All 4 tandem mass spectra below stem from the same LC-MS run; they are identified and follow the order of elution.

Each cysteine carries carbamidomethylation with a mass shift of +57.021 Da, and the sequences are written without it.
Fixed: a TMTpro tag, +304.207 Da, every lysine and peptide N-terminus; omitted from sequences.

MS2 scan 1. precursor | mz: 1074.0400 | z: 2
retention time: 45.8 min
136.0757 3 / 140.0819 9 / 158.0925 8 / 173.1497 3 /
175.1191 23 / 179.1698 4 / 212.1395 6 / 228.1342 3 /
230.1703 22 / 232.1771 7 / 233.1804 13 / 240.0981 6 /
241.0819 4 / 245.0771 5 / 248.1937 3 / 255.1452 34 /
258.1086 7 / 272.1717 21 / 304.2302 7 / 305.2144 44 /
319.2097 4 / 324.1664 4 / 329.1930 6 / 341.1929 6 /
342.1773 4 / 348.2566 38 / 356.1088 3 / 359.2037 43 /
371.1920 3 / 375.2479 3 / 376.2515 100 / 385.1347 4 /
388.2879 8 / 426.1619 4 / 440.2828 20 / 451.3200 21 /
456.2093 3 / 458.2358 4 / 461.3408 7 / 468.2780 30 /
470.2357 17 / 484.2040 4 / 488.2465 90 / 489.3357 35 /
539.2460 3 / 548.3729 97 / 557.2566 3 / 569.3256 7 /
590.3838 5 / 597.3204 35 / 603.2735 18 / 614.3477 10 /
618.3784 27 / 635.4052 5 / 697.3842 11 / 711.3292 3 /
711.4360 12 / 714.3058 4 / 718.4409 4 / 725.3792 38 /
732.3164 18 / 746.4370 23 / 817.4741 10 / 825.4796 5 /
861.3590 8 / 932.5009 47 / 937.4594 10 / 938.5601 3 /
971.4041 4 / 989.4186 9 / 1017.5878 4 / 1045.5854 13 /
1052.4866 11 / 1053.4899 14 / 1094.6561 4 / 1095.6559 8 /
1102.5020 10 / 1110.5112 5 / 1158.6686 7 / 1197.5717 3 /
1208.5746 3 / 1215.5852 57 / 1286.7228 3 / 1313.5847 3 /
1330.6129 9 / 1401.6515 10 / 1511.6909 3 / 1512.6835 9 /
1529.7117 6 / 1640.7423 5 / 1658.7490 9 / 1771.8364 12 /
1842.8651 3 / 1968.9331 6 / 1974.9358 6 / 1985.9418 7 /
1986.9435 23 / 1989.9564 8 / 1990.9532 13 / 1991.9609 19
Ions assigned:
- y1-NH3, 158.0925
- y1, 175.1191
- int(EQ-H2O), 240.0981
- int(ED), 245.0771
- y2-NH3, 255.1452
- int(EQ), 258.1086
- y2, 272.1717
- whole tag, 305.2144
- y3-H2O, 341.1929
- y3-NH3, 342.1773
- a1, 348.2566
- y3, 359.2037
- int(IEQ), 371.1920
- b1, 376.2515
- a2, 461.3408
- y4-H2O, 470.2357
- y4, 488.2465
- b2, 489.3357
- a3, 590.3838
- y5, 603.2735
- b3, 618.3784
- y6-H2O, 714.3058
- a4, 718.4409
- y6, 732.3164
- b4, 746.4370
- b5, 817.4741
- y7, 861.3590
- b6, 932.5009
- y8-H2O, 971.4041
- y8, 989.4186
- a7, 1017.5878
- b7, 1045.5854
- y9, 1102.5020
- b8, 1158.6686
- y10-H2O, 1197.5717
- y10, 1215.5852
- b9, 1286.7228
- y11-NH3, 1313.5847
- y11, 1330.6129
- y12, 1401.6515
- y13-H2O, 1511.6909
- y13-NH3, 1512.6835
- y13, 1529.7117
- y14-H2O, 1640.7423
- y14, 1658.7490
- y15, 1771.8364
First choice: AIEQADLLQEEDESPR [firm]
Mods: only the fixed ones

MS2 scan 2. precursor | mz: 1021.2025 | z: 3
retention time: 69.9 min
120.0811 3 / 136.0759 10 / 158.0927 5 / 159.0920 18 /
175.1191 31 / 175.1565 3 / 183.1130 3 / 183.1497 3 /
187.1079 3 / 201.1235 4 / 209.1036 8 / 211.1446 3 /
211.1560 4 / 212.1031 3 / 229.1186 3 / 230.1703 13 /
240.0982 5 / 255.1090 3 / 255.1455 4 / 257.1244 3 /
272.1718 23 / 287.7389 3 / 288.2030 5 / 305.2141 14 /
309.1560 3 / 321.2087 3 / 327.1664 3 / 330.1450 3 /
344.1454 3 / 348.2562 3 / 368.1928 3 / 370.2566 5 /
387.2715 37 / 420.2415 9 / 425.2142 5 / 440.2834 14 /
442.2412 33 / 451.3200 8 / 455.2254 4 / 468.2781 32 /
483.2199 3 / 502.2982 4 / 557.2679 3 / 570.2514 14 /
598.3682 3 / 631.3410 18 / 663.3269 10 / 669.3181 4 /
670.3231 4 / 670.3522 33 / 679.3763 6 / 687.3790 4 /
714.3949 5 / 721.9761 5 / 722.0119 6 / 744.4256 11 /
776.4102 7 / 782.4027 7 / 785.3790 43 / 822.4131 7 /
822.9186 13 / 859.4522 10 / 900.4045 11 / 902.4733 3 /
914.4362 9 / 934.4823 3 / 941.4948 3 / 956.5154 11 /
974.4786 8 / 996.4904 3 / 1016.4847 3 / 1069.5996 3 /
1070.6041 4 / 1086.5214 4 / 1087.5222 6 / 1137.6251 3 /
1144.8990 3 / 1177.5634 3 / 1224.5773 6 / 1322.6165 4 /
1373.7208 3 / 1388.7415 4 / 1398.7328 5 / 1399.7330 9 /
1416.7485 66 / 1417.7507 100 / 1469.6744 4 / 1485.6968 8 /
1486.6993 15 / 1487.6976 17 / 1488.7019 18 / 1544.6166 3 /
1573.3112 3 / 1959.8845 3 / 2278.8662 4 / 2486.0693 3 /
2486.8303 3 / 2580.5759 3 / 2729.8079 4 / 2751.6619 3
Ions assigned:
- Imm-F, 120.0811
- Imm-Y, 136.0759
- y1-NH3, 158.0927
- y1, 175.1191
- y2, 288.2030
- whole tag, 305.2141
- int(PTQ-H2O), 309.1560
- int(PTQ), 327.1664
- int(DID), 344.1454
- y3, 387.2715
- a1, 440.2834
- int(PTQQ), 455.2254
- b1, 468.2781
- y4, 502.2982
- int(PTQQD), 570.2514
- b2, 631.3410
- int(PTQQDV), 669.3181
- b3, 744.4256
- y8, 956.5154
First choice: YYLTDIDRIAM(+15.99)PSFVPTQQDVLR [good]
Mods: oxidation on M11

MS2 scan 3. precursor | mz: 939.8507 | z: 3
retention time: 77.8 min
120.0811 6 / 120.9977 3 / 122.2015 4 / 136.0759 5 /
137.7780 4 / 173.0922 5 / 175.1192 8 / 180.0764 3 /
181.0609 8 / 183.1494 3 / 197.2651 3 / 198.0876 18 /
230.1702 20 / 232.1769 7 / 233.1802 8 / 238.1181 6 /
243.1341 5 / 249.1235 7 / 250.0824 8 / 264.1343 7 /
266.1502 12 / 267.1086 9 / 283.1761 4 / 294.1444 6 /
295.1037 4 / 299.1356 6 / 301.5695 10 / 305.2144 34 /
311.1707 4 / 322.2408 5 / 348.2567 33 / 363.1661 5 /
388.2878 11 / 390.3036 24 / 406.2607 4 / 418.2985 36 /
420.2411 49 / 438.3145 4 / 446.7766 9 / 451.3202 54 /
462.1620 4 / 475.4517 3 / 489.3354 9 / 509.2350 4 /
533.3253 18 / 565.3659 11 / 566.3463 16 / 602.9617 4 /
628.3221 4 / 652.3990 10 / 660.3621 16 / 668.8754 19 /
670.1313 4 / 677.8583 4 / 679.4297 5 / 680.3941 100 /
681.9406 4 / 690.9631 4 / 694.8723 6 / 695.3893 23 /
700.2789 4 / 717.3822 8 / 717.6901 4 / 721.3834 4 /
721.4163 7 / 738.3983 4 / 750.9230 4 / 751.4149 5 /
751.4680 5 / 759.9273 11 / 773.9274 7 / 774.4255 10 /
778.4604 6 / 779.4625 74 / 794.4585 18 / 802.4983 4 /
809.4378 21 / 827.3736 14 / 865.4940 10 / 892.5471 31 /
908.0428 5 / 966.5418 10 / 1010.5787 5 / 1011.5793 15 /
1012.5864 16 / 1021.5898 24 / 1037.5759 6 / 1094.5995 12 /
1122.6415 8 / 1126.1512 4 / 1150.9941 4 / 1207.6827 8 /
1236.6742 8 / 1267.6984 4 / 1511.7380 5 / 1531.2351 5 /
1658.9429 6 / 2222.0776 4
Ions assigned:
- Imm-F, 120.0811
- int(AT), 173.0922
- int(IE), 243.1341
- whole tag, 305.2144
- a1, 390.3036
- b1, 418.2985
- y1, 451.3202
- b2, 565.3659
- y2, 566.3463
- a3, 652.3990
- b3, 680.3941
- y3, 695.3893
- a4, 751.4680
- b4, 779.4625
- y4, 794.4585
- y5, 865.4940
- b5, 892.5471
- y6, 966.5418
- b6, 1021.5898
- y7, 1037.5759
- y8, 1094.5995
- b7, 1122.6415
- y9, 1207.6827
- b8, 1236.6742
First choice: IFDVIETNM(+15.99)NLIGATAVEDK [good]
Mods: oxidation on M9

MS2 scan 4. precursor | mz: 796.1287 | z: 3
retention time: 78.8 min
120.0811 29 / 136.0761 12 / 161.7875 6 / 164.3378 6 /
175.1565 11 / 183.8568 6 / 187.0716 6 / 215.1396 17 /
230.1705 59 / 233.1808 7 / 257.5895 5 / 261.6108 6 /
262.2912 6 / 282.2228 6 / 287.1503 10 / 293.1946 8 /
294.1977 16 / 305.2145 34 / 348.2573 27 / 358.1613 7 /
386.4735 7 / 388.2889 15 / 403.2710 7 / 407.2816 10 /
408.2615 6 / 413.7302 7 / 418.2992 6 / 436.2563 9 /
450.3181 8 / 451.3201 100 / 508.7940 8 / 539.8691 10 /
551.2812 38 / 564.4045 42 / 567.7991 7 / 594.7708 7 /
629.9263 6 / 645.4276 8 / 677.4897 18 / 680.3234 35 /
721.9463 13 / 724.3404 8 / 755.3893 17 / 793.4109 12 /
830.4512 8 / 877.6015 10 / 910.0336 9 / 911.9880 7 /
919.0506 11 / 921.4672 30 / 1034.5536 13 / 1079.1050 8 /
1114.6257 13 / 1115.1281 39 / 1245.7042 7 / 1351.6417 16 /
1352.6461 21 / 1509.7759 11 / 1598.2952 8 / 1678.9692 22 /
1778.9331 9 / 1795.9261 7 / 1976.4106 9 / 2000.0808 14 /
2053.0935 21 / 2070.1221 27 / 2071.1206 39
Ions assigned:
- Imm-F, 120.0811
- whole tag, 305.2145
- int(DEL), 358.1613
- a1, 408.2615
- b1, 436.2563
- y1, 451.3201
- b2, 551.2812
- y2, 564.4045
- y3, 677.4897
- b3, 680.3234
- b10 2+, 755.3893
- b4, 793.4109
- y5, 877.6015
- y13-NH3 2+, 910.0336
- b13 2+, 911.9880
- b5, 921.4672
- b6, 1034.5536
- b10, 1509.7759
First choice: MDELQLFRGDTVLLK [firm]
Mods: only the fixed ones

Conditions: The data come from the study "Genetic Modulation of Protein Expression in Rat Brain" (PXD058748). Source organism: Rattus norvegicus. Sample details: material: whole brain. Enzyme used for proteolysis: trypsin. Instrument and fragmentation method: Orbitrap Fusion, HCD.